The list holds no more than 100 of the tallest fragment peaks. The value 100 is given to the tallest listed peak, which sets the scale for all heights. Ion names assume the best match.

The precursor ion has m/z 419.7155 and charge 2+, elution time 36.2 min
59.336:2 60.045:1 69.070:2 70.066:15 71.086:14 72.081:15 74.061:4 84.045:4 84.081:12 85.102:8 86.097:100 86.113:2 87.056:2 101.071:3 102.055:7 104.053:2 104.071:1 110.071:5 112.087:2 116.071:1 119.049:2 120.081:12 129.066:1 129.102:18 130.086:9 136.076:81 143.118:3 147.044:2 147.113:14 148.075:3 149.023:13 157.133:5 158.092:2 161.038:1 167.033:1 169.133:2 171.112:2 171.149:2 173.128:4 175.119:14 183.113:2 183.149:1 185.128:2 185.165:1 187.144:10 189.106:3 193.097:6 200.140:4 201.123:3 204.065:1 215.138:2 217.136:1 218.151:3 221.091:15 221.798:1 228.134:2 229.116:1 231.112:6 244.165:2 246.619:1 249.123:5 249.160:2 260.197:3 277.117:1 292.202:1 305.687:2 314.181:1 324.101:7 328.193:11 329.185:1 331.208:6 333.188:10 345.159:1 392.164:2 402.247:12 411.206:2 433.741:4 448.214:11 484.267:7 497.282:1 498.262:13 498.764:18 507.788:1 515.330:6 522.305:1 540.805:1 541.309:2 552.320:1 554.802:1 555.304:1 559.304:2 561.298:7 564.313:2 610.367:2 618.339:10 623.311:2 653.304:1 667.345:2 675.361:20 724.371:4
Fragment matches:
175.119	y1
331.208	y3
402.247	y4
515.330	y5
618.339	y6
675.361	y7
221.091	b2
324.101	b3
158.092	y1-17
314.181	y3-17
193.097	a2
411.206	parent-17^2
101.071	int. AG-28
129.066	int. AG
157.133	int. LA-28
161.038	int. GC
185.128	int. LA
228.134	int. AGV
345.159	int. GCLA
72.081	V immonium
86.097	L/I immonium
112.087	R-17 immonium
136.076	Y immonium
Interpretation: YGCLAGVR 99%
Molecular formula: C36H59N11O10S; Calculated monoisotopic mass: 837.4167 Da; Share of listed intensity explained: 48%; Backbone bonds with an ion: 6 of 7; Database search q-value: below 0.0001; Species: Homo sapiens; Measured neutral mass: 837.416 Da

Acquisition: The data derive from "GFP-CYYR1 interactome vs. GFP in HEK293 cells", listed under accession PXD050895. Origin (species): Homo sapiens. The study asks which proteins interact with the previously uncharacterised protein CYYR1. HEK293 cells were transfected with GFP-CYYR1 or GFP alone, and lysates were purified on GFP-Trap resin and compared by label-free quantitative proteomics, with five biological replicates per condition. Conditions of this sample: strain: HEK293; material: cell lysate; extract: GFP-Trap affinity pull-down. For digestion, trypsin was used. Peptides were fragmented with HCD and the spectra were recorded on Q Exactive HF-X.